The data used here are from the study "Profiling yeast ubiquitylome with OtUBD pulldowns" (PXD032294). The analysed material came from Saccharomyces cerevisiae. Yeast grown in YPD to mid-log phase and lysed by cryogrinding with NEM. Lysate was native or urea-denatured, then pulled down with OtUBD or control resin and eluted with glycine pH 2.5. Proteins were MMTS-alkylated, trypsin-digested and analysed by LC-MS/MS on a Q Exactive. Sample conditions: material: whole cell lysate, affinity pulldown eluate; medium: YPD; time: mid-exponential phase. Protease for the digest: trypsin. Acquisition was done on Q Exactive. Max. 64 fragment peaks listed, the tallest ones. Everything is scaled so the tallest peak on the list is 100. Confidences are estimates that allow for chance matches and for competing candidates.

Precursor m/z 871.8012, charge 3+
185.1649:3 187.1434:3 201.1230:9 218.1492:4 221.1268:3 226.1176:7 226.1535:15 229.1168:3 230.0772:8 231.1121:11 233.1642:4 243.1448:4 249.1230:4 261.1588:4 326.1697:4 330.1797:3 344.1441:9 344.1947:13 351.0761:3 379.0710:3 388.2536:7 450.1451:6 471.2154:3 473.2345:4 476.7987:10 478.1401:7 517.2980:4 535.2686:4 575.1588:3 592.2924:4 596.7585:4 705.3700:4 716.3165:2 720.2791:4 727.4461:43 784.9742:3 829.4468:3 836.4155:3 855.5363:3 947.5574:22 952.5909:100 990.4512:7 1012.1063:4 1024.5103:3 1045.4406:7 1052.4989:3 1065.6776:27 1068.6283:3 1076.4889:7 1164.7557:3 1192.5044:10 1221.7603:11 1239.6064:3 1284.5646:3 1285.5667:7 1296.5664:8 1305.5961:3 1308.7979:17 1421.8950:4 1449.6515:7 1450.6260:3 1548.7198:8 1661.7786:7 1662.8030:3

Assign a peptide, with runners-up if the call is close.
1) GGDC[Methylthio]VNKPVEFLSGVLPKPLQLTR (confidence 0.99)

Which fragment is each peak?
mz,ion
727.4461,y6
855.5363,y7
952.5909,y8
476.7987,y8^2+
1065.6776,y9
1164.7557,y10
1221.7603,y11
1308.7979,y12
1421.8950,y13
784.9742,y14^2+
947.5574,y17^2+
1068.6283,y19^2+
230.0772,b3
379.0710,b4
478.1401,b5
720.2791,b7
1045.4406,b10
1192.5044,b11
596.7585,b11^2+
1305.5961,b12
1449.6515,b14
1548.7198,b15
1661.7786,b16
575.1588,b6-17
716.3165,b14-18^2+
351.0761,a4
450.1451,a5
201.1230,int LS
226.1535,int KP
229.1168,int VE
233.1642,int FL-28
243.1448,int NK
261.1588,int FL
326.1697,int PVE

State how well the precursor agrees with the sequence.
Computed m/z 871.8012, giving 0.0 ppm error.

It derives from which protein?
Squalene epoxidase ERG1 (ERG1, P32476), residues 423 to 446.